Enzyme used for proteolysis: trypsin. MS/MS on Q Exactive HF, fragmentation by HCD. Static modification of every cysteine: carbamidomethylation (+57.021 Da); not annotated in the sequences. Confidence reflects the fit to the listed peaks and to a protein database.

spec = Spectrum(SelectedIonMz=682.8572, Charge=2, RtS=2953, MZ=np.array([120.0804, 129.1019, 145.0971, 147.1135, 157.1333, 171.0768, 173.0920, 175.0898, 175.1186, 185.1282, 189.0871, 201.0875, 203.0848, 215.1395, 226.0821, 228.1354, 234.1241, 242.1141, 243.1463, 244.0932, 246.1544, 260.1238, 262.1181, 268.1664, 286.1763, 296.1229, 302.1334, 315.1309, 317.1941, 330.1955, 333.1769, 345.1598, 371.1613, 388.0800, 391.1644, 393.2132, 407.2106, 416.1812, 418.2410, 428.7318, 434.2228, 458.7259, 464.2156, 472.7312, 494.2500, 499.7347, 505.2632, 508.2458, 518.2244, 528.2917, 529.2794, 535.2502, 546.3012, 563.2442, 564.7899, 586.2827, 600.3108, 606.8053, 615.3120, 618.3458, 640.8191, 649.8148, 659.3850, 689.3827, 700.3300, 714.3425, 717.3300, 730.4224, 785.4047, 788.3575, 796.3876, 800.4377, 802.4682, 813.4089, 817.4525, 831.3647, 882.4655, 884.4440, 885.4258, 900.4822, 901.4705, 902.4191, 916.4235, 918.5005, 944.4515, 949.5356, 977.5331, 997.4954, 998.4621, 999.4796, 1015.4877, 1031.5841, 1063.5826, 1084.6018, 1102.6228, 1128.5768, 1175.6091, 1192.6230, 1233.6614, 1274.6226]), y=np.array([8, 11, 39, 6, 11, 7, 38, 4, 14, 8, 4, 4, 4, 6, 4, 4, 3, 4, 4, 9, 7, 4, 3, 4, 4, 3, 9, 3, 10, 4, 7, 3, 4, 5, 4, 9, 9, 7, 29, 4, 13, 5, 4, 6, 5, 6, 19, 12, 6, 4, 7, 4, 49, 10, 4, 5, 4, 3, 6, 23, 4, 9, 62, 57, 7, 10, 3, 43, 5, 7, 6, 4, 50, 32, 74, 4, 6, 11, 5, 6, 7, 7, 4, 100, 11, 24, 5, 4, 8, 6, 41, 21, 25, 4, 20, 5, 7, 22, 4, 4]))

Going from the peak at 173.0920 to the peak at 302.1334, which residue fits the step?
Observed 129.0414, residue mass 129.0426, matched to glutamate (E).

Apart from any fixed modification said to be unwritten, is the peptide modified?
None to report.

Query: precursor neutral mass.
Result 1363.700 Da; calc: (m/z − 1.00728) × 2.

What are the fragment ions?
  120.0804 F immonium
  129.1019 y1-H2O
  145.0971 a2
  147.1135 y1
  173.0920 b2
  268.1664 LAT-H2O internal
  286.1763 LAT internal
  302.1334 b3
  315.1309 AEN internal
  333.1769 y3
  391.1644 ENF internal
  416.1812 b4
  434.2228 y4
  505.2632 y5
  535.2502 a5
  563.2442 b5
  618.3458 y6
  689.3827 y7
  802.4682 y8
  949.5356 y9
  1063.5826 y10
  1175.6091 y11-NH3
  1192.6230 y11

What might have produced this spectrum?
1. TAENFIALATGEK - confident